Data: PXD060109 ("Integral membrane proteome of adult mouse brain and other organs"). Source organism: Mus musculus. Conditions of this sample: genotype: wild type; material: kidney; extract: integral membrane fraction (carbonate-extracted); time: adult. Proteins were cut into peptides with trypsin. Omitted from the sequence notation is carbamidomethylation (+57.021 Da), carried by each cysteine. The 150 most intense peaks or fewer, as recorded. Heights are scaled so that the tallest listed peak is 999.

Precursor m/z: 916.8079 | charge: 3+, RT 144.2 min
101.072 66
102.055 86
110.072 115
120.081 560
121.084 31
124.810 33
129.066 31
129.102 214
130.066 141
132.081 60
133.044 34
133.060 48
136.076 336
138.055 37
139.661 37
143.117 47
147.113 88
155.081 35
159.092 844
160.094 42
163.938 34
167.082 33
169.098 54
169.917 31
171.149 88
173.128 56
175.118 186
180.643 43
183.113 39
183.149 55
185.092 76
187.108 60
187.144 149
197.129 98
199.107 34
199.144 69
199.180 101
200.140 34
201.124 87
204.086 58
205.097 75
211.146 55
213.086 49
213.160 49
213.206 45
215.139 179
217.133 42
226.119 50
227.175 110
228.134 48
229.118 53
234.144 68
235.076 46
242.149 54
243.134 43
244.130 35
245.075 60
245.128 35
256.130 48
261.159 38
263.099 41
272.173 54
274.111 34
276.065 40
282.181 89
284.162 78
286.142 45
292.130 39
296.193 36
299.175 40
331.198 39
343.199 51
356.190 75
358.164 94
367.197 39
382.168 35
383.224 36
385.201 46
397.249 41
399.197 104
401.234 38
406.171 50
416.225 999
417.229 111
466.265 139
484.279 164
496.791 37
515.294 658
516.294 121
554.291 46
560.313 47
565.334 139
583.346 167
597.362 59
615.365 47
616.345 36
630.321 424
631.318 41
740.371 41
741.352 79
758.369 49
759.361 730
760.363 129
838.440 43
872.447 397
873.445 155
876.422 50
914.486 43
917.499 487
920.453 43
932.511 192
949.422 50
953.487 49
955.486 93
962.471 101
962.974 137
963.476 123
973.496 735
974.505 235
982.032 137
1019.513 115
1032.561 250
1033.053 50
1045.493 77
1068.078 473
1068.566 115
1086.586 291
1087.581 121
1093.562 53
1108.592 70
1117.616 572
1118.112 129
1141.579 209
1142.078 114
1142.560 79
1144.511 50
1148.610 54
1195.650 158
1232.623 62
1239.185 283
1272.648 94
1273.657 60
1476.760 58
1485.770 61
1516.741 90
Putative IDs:
1) VSLTTVLNSGFLDEWLTLEDVPSGR: 90%
Share of listed intensity explained: 54% | Cleavages seen: 12 of 24 | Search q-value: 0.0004 | From protein: Extended synaptotagmin-1 (Esyt1, Q3U7R1) | Neutral mass: 2747.402 Da
Peaks accounted for: 102.055 [immonium E], 120.081 [immonium F], 121.084 [immonium F iso1], 159.092 [immonium W], 160.094 [immonium W iso1], 167.082 [PS-H2O internal], 169.098 [b2-H2O], 173.128 [SL-CO internal], 175.118 [y1], 183.113 [SL-H2O internal], 185.092 [PS internal], 187.108 [b2], 187.144 [LT-CO internal], 197.129 [VP internal], 200.140 [LN-CO internal], 201.124 [SL internal], 205.097 [GF internal], 213.160 [VL internal], 215.139 [LT internal], 228.134 [LN internal], 229.118 [LD internal], 243.134 [LE internal], 245.075 [DE internal], 261.159 [FL internal], 282.181 [b3-H2O], 284.162 [VPS internal], 292.130 [SGF internal], 358.164 [LDE internal], 383.224 [b4-H2O], 399.197 [y4-NH3], 401.234 [b4], 406.171 [NSGF internal], 416.225 [y4], 417.229 [y4 iso1], 484.279 [b5-H2O], 515.294 [y5], 516.294 [y5 iso1], 583.346 [b6-H2O], 630.321 [y6], 741.352 [y7-H2O], 759.361 [y7], 760.363 [y7 iso1], 872.447 [y8], 873.445 [y8 iso1], 955.486 [y9-H2O], 973.496 [y9], 974.505 [y9 iso1], 1068.566 [y10-H2O], 1086.586 [y10], 1087.581 [y10 iso1], 1272.648 [y11], 1273.657 [y11 iso1], 1476.760 [b14], 1516.741 [y13]